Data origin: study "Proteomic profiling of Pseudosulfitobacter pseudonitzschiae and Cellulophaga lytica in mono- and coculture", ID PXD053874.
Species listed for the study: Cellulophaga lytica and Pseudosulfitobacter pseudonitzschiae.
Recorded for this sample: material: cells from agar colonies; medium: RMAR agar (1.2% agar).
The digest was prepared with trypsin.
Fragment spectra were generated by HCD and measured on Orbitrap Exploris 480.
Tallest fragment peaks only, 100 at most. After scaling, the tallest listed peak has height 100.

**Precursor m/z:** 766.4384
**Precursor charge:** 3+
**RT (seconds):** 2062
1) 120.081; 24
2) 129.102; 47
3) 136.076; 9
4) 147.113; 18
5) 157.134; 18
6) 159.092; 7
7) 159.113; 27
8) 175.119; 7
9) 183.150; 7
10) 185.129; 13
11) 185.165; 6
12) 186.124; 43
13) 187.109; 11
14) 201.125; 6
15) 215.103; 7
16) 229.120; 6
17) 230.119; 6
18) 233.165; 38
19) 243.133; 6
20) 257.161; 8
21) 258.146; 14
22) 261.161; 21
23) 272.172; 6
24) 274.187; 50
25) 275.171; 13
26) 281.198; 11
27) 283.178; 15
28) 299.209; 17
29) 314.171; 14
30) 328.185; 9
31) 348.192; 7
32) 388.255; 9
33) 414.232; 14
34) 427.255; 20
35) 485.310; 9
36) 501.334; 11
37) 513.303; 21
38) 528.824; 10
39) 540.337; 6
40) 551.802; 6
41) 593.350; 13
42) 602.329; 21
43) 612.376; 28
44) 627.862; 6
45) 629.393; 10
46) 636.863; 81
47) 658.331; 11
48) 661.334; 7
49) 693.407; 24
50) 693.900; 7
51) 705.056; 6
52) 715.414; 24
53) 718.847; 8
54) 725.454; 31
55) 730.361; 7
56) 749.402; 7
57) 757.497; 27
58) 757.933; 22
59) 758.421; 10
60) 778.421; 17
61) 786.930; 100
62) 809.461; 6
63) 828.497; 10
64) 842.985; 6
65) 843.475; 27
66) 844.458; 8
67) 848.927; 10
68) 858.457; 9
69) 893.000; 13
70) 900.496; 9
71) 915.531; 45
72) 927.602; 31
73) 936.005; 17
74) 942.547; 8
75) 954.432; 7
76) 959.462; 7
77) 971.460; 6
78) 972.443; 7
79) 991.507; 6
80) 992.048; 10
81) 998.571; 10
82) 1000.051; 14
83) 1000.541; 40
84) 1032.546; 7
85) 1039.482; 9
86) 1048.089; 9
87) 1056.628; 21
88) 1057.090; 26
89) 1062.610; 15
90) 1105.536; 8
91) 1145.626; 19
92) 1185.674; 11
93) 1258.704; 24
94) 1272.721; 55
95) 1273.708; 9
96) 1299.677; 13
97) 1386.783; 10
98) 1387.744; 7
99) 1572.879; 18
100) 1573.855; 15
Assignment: GKIDVVIPGKNNFSILNVDVR, 99%
Modified residues: none; Precursor mass error: +1.3 ppm; Neutral mass: 2296.293 Da; Stretches of unproven order: G1-K2, P8-N12, N17-D19
Explained peaks:
* 120.081 = imm F
* 175.119 = y1
* 186.124 = b2
* 257.161 = y2-NH3
* 274.187 = y2
* 281.198 = b3-H2O
* 283.178 = internal PGK
* 299.209 = b3
* 314.171 = internal DVV
* 328.185 = internal IDV
* 414.232 = b4
* 427.255 = internal IDVV
* 485.310 = a5
* 513.303 = b5
* 602.329 = y5
* 612.376 = b6
* 658.331 = internal PGKNNF
* 715.414 = y6
* 725.454 = b7
* 778.421 = y14-NH3++
* 786.930 = y14++
* 828.497 = y7
* 843.475 = y15++
* 893.000 = y16++
* 915.531 = y8
* 942.547 = y17++
* 1000.051 = y18++
* 1048.089 = y19-NH3++
* 1062.610 = y9
* 1572.879 = y14
Probable co-eluting peptide: FLSEEGIKQLLQK (2+), giving y1 147.113, b2 261.161, y2 275.171, b3 348.192, y3 388.255, y6 757.497, y8 927.602, b9 1032.546, b10 1145.626, b11 1258.704, y11 1272.721